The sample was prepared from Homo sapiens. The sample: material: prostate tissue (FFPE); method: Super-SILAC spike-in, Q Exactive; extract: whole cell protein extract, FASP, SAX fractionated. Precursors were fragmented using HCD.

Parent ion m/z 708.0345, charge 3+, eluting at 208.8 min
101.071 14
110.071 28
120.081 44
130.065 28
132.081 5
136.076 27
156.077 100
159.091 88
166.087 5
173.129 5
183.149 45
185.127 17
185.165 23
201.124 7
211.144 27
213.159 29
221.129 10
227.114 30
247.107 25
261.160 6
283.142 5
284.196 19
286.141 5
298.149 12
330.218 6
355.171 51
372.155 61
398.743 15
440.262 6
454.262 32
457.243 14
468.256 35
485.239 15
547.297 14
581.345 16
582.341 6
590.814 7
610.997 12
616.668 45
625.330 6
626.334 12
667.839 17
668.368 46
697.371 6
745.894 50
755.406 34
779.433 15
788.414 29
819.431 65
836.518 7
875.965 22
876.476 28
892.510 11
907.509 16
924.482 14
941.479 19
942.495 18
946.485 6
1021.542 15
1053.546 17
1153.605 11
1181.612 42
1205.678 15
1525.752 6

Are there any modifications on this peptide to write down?
Yes. On the peptide: cyclisation to pyroglutamate on the N-terminus.

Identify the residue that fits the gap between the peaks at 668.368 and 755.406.
The separation is 87.038, consistent with serine (S) at residue mass 87.032.

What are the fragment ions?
{"y1": 156.08, "y2": 227.11, "y3": 298.15, "y4": 355.17, "y5": 468.26, "y6": 581.35, "y7": 668.37, "y8": 755.41, "y9": 941.48, "y13++": 667.84, "y14++": 745.89, "y15++": 819.43, "y16++": 875.97, "y17++": 924.48, "y17+++": 616.67, "b3": 372.16, "b4": 485.24, "b6": 788.41, "b9": 1053.55, "b10": 1181.61, "a2": 247.11, "a4": 457.24, "int SL-CO": 173.13, "int PL-CO": 183.15, "int SL": 201.12, "int PL": 211.14, "int LF": 261.16, "int LLG": 284.20, "immonium Q": 101.07, "immonium H": 110.07, "immonium F": 120.08, "immonium Y": 136.08, "immonium W": 159.09}

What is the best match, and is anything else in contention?
(-17.03)-QYPLFRPPAQWSSLLGAAH
Conf.: 0.99